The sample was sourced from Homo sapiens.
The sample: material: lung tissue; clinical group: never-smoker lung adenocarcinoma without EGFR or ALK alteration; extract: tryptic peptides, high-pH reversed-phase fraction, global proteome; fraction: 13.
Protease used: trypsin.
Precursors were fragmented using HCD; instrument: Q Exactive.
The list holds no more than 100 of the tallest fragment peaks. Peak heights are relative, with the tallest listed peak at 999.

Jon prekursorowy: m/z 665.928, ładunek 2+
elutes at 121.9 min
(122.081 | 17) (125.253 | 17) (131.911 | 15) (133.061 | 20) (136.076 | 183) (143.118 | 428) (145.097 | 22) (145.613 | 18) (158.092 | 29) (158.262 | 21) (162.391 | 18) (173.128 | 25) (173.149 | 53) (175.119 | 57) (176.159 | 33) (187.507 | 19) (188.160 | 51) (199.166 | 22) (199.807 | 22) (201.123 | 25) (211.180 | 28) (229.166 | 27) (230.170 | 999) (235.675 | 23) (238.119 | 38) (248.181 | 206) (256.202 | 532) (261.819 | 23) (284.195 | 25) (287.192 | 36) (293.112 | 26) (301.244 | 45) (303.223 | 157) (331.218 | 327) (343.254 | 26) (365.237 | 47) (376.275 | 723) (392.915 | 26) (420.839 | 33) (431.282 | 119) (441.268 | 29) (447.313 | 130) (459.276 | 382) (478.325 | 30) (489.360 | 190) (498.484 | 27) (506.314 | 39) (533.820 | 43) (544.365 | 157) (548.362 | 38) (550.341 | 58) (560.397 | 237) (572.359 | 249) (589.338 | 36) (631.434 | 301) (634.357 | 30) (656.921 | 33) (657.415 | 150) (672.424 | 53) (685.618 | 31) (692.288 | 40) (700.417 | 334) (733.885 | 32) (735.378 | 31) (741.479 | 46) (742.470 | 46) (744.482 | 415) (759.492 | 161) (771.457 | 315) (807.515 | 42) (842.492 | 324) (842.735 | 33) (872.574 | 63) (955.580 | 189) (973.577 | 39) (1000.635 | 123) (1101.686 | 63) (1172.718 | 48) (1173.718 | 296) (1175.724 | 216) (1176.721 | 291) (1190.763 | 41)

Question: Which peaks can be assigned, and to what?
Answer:
- tag ion, 230.170
- y1+, 376.275
- b2+, 459.276
- b4+, 700.417
- b1+, 331.218
- b6+, 842.492
- b5+, 771.457
- y4+, 631.434
- b3+, 572.359
- y3+, 560.397
- y2+, 489.360
- b7+, 955.580
- y5+, 759.492
- a3+, 544.365
- a1+, 303.223
- precursor-NH3++, 657.415
- y7+, 1000.635
- a2+, 431.282
- y6+, 872.574
- a4+, 672.424
- y5-NH3+, 742.470
- precursor-H2O++, 656.921
- b2-H2O+, 441.268

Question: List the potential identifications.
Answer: [+229.1629]-TQLQAAIK[+229.1629], 99%

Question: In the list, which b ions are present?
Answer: b1, b2, b3, b4, b5, b6 and b7.